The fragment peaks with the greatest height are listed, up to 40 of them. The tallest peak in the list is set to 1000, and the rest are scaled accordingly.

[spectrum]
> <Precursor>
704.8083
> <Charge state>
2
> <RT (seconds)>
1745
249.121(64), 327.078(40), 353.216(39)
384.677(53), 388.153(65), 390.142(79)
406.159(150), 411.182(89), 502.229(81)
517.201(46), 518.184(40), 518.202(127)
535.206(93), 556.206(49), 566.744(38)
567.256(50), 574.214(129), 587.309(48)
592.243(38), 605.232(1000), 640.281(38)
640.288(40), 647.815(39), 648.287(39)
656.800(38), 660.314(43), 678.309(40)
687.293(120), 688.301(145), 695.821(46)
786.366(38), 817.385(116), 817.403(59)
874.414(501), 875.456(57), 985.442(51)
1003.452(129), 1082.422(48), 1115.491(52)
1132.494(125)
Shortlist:
1. EFEEGLVSQY[+79.9663]K, probability 99%
PTMs: phosphorylation on Y10; Elemental formula: C60H90N13O24P; Theoretical neutral mass: 1407.5959 Da; Intensity explained: 73%; Backbone bonds with an ion: 8 of 10; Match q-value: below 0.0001; From protein: Nucleolar complex protein 3 homolog (NOC3L, Q8WTT2); Residues: 296-306
Ion assignments:
249.121  a2
388.153  b3-H2O
390.142  y2
406.159  b3
502.229  y8^2+
517.201  b4-H2O
518.202  y3
535.206  b4
566.744  y9^2+
574.214  b5-H2O
605.232  y4
640.281  y10^2+
687.293  b6-H2O
786.366  b7-H2O
817.385  y6
874.414  y7
985.442  y8-H2O
1003.452  y8
1132.494  y9

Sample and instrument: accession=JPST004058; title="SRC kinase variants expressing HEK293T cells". Species: Homo sapiens. The sample: strain: HEK293T; material: cell lysate; extract: TiO2 phosphopeptide enrichment. Proteolysis: trypsin.